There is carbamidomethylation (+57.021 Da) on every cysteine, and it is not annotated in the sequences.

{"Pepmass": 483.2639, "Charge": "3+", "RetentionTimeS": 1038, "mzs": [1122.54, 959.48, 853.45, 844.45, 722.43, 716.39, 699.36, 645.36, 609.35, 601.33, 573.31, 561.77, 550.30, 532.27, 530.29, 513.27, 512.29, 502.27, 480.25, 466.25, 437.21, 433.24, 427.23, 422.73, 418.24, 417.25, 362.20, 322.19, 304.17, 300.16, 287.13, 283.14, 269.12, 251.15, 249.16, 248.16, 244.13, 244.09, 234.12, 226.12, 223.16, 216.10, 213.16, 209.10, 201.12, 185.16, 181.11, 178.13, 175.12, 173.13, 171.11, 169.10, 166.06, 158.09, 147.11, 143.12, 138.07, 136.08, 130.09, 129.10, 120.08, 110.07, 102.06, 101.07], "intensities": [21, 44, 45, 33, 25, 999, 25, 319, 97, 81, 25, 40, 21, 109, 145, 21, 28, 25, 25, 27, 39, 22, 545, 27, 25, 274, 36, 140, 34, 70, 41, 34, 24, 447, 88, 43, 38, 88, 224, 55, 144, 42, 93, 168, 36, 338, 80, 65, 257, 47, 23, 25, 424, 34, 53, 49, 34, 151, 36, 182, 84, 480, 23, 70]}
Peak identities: 129.10 is y1-18, 130.09 is y1-17, 136.08 is imm(Y), 147.11 is y1, 185.16 is a2, 213.16 is b2, 248.16 is y2, 362.20 is y3, 422.73 is y8^2, 433.24 is y4, 480.25 is y9^2, 512.29 is y5-18, 513.27 is y5-17, 530.29 is y5, 561.77 is y10^2, 601.33 is y6, 844.45 is y8, 959.48 is y9, 1122.54 is y10
ID: LVIYDKDAPANTK, 0.99
Modified residues: none; Elemental formula: C65H106N16O21; Monoisotopic mass: 1446.7718 Da; Error: -1.4 ppm; Matched intensity: 19%; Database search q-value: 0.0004; Measured neutral mass: 1446.770 Da

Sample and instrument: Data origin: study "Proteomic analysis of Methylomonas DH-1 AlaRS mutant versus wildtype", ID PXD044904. The sample derives from Methylomonas sp. Experimental condition: strain: DH-1; material: cells; medium: nitrate mineral salts medium with 20% methane. Enzyme: trypsin. The spectra come from Q Exactive Plus, and fragmentation was by HCD.